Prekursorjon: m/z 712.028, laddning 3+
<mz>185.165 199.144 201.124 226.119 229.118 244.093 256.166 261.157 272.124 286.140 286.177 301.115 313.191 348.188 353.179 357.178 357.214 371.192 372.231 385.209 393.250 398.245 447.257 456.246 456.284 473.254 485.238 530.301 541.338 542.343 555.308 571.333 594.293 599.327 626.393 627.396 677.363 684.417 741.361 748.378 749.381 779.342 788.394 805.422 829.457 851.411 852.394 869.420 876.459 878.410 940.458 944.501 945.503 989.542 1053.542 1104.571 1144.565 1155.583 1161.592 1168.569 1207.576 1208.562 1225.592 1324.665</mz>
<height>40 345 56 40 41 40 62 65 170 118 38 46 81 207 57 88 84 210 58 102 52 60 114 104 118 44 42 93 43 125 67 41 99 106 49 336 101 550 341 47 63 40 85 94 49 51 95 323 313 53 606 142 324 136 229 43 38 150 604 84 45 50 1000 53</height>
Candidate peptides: unassigned
Precursor neutral mass: 2133.062 Da

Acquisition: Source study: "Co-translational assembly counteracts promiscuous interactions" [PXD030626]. Sample organism: Saccharomyces cerevisiae. Conditions of this sample: material: affinity pull-down eluate. Digest: trypsin. Acquisition was done on Orbitrap Fusion Lumos. Fragment m/z values are singly charged equivalents where a charge could be assigned, and as recorded otherwise.